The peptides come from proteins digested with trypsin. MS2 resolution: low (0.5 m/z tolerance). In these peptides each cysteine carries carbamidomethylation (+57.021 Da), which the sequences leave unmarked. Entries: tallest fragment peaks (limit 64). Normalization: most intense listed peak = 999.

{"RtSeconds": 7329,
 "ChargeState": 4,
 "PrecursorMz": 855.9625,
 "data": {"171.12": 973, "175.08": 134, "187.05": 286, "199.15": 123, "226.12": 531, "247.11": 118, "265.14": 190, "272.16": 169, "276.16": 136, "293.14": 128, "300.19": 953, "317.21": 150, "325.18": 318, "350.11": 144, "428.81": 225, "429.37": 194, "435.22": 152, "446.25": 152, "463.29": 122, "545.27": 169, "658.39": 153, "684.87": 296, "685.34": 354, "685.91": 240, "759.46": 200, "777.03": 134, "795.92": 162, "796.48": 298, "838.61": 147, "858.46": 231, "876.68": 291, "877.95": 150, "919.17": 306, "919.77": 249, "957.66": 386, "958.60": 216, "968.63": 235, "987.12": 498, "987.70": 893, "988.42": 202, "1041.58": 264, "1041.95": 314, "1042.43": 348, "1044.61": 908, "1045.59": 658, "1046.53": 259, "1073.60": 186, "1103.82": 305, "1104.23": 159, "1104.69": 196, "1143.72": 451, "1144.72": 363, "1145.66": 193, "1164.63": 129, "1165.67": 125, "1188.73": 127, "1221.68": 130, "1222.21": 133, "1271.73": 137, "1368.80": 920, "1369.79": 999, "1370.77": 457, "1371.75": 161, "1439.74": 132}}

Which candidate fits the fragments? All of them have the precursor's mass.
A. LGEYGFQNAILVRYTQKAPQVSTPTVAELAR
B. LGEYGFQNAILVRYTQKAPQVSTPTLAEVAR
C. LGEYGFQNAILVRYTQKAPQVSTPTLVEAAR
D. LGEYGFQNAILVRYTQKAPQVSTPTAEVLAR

Candidate C, LGEYGFQNAILVRYTQKAPQVSTPTLVEAAR. Number of matched b and y ions: 22 for A, 23 for B, 25 for C and 23 for D.

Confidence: 0.99
Marked peaks: b2 (171.12), y1 (175.08), a3 (272.16), b3 (300.19), y3 (317.21), y8++ (428.81), a4 (435.22), y4 (446.25), b4 (463.29), y5 (545.27), y6 (658.39), y13++ (684.87), y7 (759.46), y21+++ (777.03), y8-H2O or y23+++ (838.61), y9 (957.66), y9 M+1 (958.60), y27+++ (987.12), y28+++ (1041.58), y10 (1044.61), y10 M+1 (1045.59), y11 (1143.72), y11 M+1 (1144.72), y21++ (1164.63), b11-H2O (1188.73), y22++ (1221.68), y12 (1271.73), y13 (1368.80), y14 (1439.74)